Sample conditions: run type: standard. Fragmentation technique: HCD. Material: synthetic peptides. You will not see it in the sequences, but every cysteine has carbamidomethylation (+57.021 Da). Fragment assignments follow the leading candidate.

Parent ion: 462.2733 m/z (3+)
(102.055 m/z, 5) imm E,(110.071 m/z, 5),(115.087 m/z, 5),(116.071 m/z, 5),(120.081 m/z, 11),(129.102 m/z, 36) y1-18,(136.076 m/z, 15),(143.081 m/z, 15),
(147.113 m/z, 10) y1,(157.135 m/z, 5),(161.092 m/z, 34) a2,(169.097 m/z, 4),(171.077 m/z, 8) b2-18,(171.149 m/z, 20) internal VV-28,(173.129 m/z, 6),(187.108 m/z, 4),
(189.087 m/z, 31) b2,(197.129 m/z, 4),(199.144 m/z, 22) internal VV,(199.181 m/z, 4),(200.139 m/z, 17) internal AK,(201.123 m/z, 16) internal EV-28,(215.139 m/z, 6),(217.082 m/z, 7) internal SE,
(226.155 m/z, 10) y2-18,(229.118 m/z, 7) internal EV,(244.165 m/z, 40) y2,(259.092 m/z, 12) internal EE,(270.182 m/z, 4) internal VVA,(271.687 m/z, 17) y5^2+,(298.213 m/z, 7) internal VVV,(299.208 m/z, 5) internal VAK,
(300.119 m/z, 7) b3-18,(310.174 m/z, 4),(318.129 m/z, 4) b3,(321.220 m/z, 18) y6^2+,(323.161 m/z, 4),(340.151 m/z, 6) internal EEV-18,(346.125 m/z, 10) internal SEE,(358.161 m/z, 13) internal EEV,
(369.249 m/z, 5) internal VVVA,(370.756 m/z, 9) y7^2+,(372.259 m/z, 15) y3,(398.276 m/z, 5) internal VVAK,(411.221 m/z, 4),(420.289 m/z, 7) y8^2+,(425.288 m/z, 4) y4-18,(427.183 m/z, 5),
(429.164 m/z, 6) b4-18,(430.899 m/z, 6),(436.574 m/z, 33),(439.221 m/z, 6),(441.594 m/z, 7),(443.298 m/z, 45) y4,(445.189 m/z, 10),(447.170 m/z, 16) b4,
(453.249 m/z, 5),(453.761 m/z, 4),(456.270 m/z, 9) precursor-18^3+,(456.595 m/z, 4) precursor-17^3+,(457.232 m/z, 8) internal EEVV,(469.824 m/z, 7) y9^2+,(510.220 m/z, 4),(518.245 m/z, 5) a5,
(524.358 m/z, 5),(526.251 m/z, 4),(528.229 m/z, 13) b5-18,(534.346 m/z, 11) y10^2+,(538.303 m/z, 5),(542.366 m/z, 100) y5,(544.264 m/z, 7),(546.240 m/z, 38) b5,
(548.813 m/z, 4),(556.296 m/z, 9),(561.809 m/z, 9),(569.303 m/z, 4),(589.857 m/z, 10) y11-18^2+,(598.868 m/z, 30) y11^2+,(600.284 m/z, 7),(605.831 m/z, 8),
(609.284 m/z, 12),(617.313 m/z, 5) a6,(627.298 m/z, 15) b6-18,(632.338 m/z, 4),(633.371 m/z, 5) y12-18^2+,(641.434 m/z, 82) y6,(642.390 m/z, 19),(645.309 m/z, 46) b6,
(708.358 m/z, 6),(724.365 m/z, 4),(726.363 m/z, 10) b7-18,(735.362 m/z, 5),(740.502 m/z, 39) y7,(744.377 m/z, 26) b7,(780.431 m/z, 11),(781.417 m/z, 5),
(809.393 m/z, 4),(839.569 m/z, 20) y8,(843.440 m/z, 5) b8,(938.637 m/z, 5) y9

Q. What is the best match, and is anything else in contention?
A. TSEEVVVVVAKPK
Probability correct: 0.99

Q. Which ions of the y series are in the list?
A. y1, y2, y3, y4, y5, y6, y7, y8, y9, y10 and y11.

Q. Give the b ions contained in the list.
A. b2, b3, b4, b5, b6, b7 and b8.

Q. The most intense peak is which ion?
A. It is y5 at m/z 542.366: the last 5 residues (VAKPK), charge 1+.